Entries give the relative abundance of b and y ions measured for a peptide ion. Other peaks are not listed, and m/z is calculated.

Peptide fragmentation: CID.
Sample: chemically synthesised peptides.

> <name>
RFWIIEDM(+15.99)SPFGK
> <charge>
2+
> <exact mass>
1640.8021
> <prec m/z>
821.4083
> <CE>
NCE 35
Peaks
304.1768: 0.03 b2
341.6651: 0.01 y6++
351.2027: 0.07 y3
399.1786: 0.01 y7++
423.2371: 0.01 b6++
448.2554: 0.50 y4
490.2561: 0.09 b3
520.2419: 0.02 y9++
535.2875: 0.16 y5
554.2682: 0.03 b8++
597.7842: 0.02 b9++
603.3401: 0.26 b4
646.3106: 0.03 b10++
682.3229: 0.60 y6
716.4243: 0.38 b5
743.3578: 0.02 y12++
748.3556: 0.11 b12++
797.3498: 0.26 y7
845.4669: 0.37 b6
926.3924: 0.18 y8
960.4938: 1.00 b7
1039.4764: 0.13 y9
1107.5292: 0.17 b8
1152.5605: 0.03 y10
1194.5612: 0.56 b9
1291.6140: 0.02 b10
1338.6399: 0.04 y11
1438.6824: 0.16 b11
1485.7083: 0.04 y12
1495.7039: 0.14 b12
END

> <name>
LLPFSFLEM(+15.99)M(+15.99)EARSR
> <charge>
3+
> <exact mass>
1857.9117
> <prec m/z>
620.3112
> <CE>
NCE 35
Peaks
175.1190: 0.01 y1
227.1754: 0.06 b2
245.1482: 0.02 y4++
262.1510: 0.02 y2
324.2282: 0.01 b3
383.1872: 0.01 y6++
418.2521: 0.01 y3
471.2966: 0.02 b4
489.2892: 0.07 y4
521.2263: 0.02 y8++
558.3286: 0.05 b5
651.3025: 0.02 y10++
694.8185: 0.04 y11++
705.3970: 0.03 b6
765.3672: 0.03 y6
768.3527: 0.03 y12++
799.3913: 0.05 b13++
816.8791: 1.00 y13++
842.9073: 0.02 b14++
873.4211: 0.04 y14++
912.4026: 0.01 y7
947.5237: 0.05 b8
1041.4452: 0.01 y8
1094.5591: 0.02 b9
1154.5293: 0.01 y9
1301.5977: 0.01 y10
1388.6296: 0.01 y11
END

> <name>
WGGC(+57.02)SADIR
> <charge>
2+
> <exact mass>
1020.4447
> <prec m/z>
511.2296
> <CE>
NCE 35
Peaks
175.1190: 0.20 y1
244.1080: 0.15 b2
281.1532: 0.01 y5++
288.2030: 1.00 y2
301.1295: 0.06 b3
361.1685: 0.03 y6++
403.2299: 0.30 y3
418.1900: 0.06 y8++
461.1602: 0.15 b4
474.2671: 0.18 y4
548.1922: 0.03 b5
561.2991: 0.22 y5
619.2293: 0.05 b6
721.3298: 0.10 y6
734.2562: 0.69 b7
778.3512: 0.33 y7
835.3727: 0.24 y8
847.3403: 0.13 b8
END

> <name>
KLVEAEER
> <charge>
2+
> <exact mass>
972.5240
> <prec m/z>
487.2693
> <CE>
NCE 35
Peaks
175.1190: 0.10 y1
242.1863: 0.05 b2
252.6243: 0.01 y4++
271.1708: 0.01 b5++
304.1616: 0.17 y2
317.1456: 0.01 y5++
335.6921: 0.02 b6++
341.2547: 0.09 b3
366.6798: 0.17 y6++
400.2134: 0.08 b7++
433.2041: 0.09 y3
470.2973: 0.84 b4
504.2412: 0.10 y4
541.3344: 0.08 b5
633.2839: 0.14 y5
670.3770: 0.13 b6
732.3522: 1.00 y6
799.4196: 0.07 b7
845.4363: 0.37 y7
END

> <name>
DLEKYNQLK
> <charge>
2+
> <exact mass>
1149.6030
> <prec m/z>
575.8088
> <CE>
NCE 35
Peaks
229.1183: 0.19 b2
260.1969: 0.07 y2
325.1632: 0.01 b5++
333.1845: 0.01 y5++
358.1609: 0.09 b3
382.1847: 0.02 b6++
397.2320: 0.20 y6++
446.2140: 0.06 b7++
461.7533: 0.33 y7++
486.2558: 0.05 b4
502.2984: 0.27 y4
518.2953: 0.68 y8++
649.3192: 0.12 b5
665.3617: 1.00 y5
763.3621: 0.05 b6
793.4567: 0.62 y6
891.4207: 0.15 b7
922.4993: 0.32 y7
1004.5048: 0.15 b8
1035.5834: 0.01 y8
END

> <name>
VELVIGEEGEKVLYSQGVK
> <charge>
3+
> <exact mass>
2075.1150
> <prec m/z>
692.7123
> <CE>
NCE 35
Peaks
216.1343: 0.01 y4++
229.1183: 0.24 b2
246.1812: 0.02 y2
303.2027: 0.05 y3
341.1819: 0.21 y6++
342.2024: 0.37 b3
397.7240: 0.05 y7++
431.2613: 0.03 y4
441.2708: 0.36 b4
447.2582: 0.01 y8++
511.3057: 0.04 y9++
518.2933: 0.15 y5
554.3548: 0.38 b5
575.8270: 0.02 y10++
592.3139: 0.24 b11++
604.3377: 0.06 y11++
611.3763: 0.10 b6
641.8481: 0.55 b12++
668.8590: 0.38 y12++
681.3566: 1.00 y6
698.3901: 0.03 b13++
740.4189: 0.06 b7
794.4407: 0.41 y7
869.4615: 0.34 b8
893.5091: 0.08 y8
915.9778: 0.10 b17++
1055.5255: 0.07 b10
1183.6205: 0.09 b11
1207.6681: 0.01 y11
1282.6890: 0.07 b12
1336.7107: 0.01 y12
1395.7729: 0.02 b13
END

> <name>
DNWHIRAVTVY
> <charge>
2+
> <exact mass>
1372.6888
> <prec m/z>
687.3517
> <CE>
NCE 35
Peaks
230.0771: 0.02 b2
281.1496: 0.06 y2
333.6534: 0.01 b5++
354.7056: 0.01 y6++
382.1973: 0.05 y3
411.2476: 0.02 y7++
416.1565: 0.02 b3
447.2225: 0.15 b7++
479.7771: 0.06 y8++
481.2657: 0.05 y4
496.7567: 0.28 b8++
547.2805: 0.82 b9++
552.3028: 0.02 y5
553.2154: 0.15 b4
572.8167: 0.11 y9++
596.8147: 1.00 b10++
629.8382: 0.21 y10++
666.2994: 0.22 b5
708.4039: 0.33 y6
821.4880: 0.23 y7
822.4006: 0.16 b6
893.4377: 0.08 b7
958.5469: 0.20 y8
992.5061: 0.57 b8
1093.5537: 0.16 b9
1144.6262: 0.02 y9
1192.6222: 0.05 b10
1258.6691: 0.01 y10
END

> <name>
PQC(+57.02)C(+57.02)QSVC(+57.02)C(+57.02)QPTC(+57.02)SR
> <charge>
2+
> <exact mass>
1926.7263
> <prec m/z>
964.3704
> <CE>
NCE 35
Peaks
386.1493: 0.07 b3
422.1816: 0.04 y3
454.6893: 0.01 y7++
523.2293: 0.04 y4
546.1799: 0.03 b4
584.2388: 0.01 y9++
620.2820: 0.87 y5
674.2385: 0.18 b5
748.3406: 0.19 y6
761.2705: 0.05 b6
771.7994: 0.01 y12++
851.8148: 0.12 y13++
860.3389: 0.13 b7
908.3713: 0.27 y7
915.8441: 0.02 y14++
1020.3696: 0.04 b8
1068.4020: 1.00 y8
1167.4703: 0.24 y9
1180.4003: 0.06 b9
1254.5024: 0.38 y10
1308.4589: 0.37 b10
1382.5609: 0.12 y11
1405.5116: 0.01 b11
1506.5592: 0.03 b12
1542.5917: 0.10 y12
1666.5898: 0.03 b13
1702.6223: 0.20 y13
1753.6219: 0.04 b14
1830.6808: 0.01 y14
END

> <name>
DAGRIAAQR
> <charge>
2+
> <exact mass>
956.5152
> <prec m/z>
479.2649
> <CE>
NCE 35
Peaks
175.1190: 0.03 y1
187.0713: 0.01 b2
223.1295: 0.01 y4++
244.0928: 0.01 b3
257.1426: 0.01 b5++
292.6612: 0.01 b6++
303.1775: 0.01 y2
328.1797: 0.01 b7++
357.7221: 0.01 y6++
374.2146: 0.01 y3
386.2328: 0.02 y7++
392.2090: 0.01 b8++
400.1939: 0.01 b4
421.7514: 1.00 y8++
445.2518: 0.03 y4
513.2780: 0.01 b5
558.3358: 0.04 y5
584.3151: 0.02 b6
655.3522: 0.01 b7
714.4370: 0.01 y6
771.4584: 0.01 y7
783.4108: 0.03 b8
842.4955: 0.01 y8
END

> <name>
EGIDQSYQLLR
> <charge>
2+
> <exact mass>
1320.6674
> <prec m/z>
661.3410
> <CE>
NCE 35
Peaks
187.0713: 0.01 b2
288.2030: 0.32 y2
300.1554: 0.05 b3
390.2242: 0.01 y6++
401.2871: 0.46 y3
415.1823: 0.08 b4
454.2534: 0.03 y7++
511.7669: 0.07 y8++
529.3456: 0.55 y4
543.2409: 0.08 b5
568.3090: 0.04 y9++
596.8196: 0.03 y10++
630.2729: 0.15 b6
692.4090: 0.58 y5
779.4410: 1.00 y6
793.3363: 0.05 b7
907.4996: 0.29 y7
921.3948: 0.06 b8
1022.5266: 0.42 y8
1034.4789: 0.07 b9
1135.6106: 0.01 y9
1147.5630: 0.13 b10
1192.6321: 0.01 y10
END

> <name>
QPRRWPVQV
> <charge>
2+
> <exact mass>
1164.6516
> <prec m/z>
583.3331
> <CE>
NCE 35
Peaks
226.1186: 0.01 b2
246.1448: 0.06 y2
269.6641: 0.01 b4++
362.7037: 0.01 b5++
382.2197: 0.02 b3
411.2301: 0.01 b6++
442.2660: 0.08 y4
460.7643: 0.08 b7++
470.7774: 0.21 y7++
519.3038: 0.09 y8++
524.7936: 1.00 b8++
538.3209: 0.13 b4
628.3453: 0.09 y5
724.4001: 0.03 b5
784.4464: 0.05 y6
920.5213: 0.01 b7
940.5475: 0.02 y7
1037.6003: 0.01 y8
END